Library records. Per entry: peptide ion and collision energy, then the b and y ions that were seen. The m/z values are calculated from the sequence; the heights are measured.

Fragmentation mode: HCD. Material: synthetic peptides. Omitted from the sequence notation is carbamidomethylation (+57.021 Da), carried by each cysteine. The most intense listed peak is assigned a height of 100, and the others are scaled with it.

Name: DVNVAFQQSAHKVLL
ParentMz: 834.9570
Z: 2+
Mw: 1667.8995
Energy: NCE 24
moz: [215.103, 245.186, 329.146, 344.254, 428.214, 472.349, 499.251, 585.835, 609.408, 621.354, 646.320, 663.333, 670.888, 680.445, 712.868, 727.909, 767.477, 769.410, 774.378, 777.444, 895.536, 902.437, 989.469, 1023.595, 1060.506, 1170.663, 1197.565, 1241.700, 1325.660, 1340.769]
i: [8, 5, 54, 2, 35, 10, 23, 3, 9, 5, 8, 15, 8, 3, 100, 20, 8, 88, 4, 7, 6, 4, 2, 10, 2, 18, 5, 21, 3, 2]
annotation: ["b2", "y2", "b3", "y3", "b4", "y4", "b5", "y10++", "y5", "y11++", "b6", "b12++", "y12++", "y6", "b13++", "y13++", "y7", "b14++", "b7", "y14++", "y8", "b8", "b9", "y9", "b10", "y10", "b11", "y11", "b12", "y12"]

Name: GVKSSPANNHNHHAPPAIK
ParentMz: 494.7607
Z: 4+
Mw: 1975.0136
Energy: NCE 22
moz: [147.113, 263.173, 367.221, 460.889, 484.568, 506.596, 516.919, 525.340, 561.302, 564.617, 572.949, 596.377, 607.315, 610.643, 618.323, 622.300, 675.345, 690.829, 726.348, 759.390]
i: [14, 15, 32, 44, 100, 21, 8, 48, 13, 29, 16, 9, 56, 32, 14, 23, 18, 11, 11, 8]
annotation: ["y1", "y5++", "y7++", "b13+++", "b14+++", "y14+++", "b15+++", "y5", "y10++", "y16+++", "b17+++", "y6", "y17+++", "b18+++", "y11++", "b12++", "y12++", "b13++", "b14++", "y14++"]

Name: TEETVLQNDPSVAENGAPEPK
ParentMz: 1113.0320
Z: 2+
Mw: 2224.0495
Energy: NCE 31
moz: [147.113, 231.098, 244.166, 360.140, 461.188, 470.261, 541.298, 560.256, 598.320, 673.340, 712.362, 801.399, 833.408, 841.405, 912.442, 915.442, 1011.511, 1030.469, 1098.543, 1195.595, 1310.622, 1424.665, 1552.724, 1665.808, 1764.876]
i: [2, 39, 57, 32, 34, 61, 11, 24, 30, 13, 22, 3, 2, 14, 35, 2, 7, 7, 6, 100, 24, 43, 19, 25, 2]
annotation: ["y1", "b2", "y2", "b3", "b4", "y4", "y5", "b5", "y6", "b6", "y7", "b7", "y16++", "y8", "y9", "b8", "y10", "b9", "y11", "y12", "y13", "y14", "y15", "y16", "y17"]

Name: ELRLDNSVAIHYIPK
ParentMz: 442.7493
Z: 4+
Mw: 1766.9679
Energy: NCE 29
moz: [147.113, 243.134, 244.166, 314.192, 329.190, 357.250, 381.217, 385.732, 399.235, 414.714, 421.250, 457.254, 470.784, 509.288, 512.319, 514.300, 520.313, 541.295, 546.982, 571.322, 627.346, 657.372, 706.370, 741.389, 770.456, 828.421, 841.493]
i: [17, 2, 89, 1, 66, 11, 78, 26, 3, 11, 100, 3, 29, 4, 2, 12, 22, 1, 1, 3, 14, 38, 7, 6, 10, 4, 17]
annotation: ["y1", "b2", "y2", "y8+++", "y5++", "y3", "y10+++", "y6++", "b3", "b7++", "y7++", "y12+++", "y8++", "y13+++", "b4", "y9++", "y4", "b14+++", "y14+++", "y10++", "b5", "y5", "b12++", "b6", "y6", "b7", "y7"]